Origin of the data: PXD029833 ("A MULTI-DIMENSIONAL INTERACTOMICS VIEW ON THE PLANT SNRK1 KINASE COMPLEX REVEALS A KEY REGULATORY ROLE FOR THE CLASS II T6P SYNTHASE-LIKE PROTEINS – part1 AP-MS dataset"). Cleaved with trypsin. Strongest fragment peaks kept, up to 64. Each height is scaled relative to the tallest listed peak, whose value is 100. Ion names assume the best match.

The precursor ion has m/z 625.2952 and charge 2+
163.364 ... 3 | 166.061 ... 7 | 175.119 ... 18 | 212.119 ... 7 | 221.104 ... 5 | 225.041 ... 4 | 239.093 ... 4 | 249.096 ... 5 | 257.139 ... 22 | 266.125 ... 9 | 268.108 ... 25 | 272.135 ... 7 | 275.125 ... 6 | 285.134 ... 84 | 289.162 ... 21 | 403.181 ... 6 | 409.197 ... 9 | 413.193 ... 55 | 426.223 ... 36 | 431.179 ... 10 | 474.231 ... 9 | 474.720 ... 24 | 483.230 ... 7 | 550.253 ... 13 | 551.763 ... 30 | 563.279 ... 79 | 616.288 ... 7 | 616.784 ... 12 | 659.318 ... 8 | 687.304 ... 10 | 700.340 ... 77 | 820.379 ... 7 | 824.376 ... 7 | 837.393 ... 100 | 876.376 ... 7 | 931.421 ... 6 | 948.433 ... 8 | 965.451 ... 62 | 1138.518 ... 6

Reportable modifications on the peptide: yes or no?
None.

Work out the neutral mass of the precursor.
The value is 1248.576 Da, the product of (m/z − 1.00728) and 2.

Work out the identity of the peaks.
y1 +R 175.119; y2 +N 289.162; y3 +H 426.223; y4 +H 563.279; y5 +H 700.340; y6 +H 837.393; y7 +Q 965.451; y7++ 483.230; y8++ +H 551.763; b2 +FH 285.134; b3 +Q 413.193; b4 +H 550.253; b5 +H 687.304; b6 +H 824.376; y2-NH3 272.135; y3-NH3 409.197; y6-NH3 820.379; y7-NH3 948.433; y7-NH3++ 474.720; a2 257.139; a5 659.318; parent-H2O++ 616.288; parent-NH3++ 616.784; HQ internal 266.125; HH internal 275.125; HQH internal 403.181

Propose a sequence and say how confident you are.
FHQHHHHNR (0.99)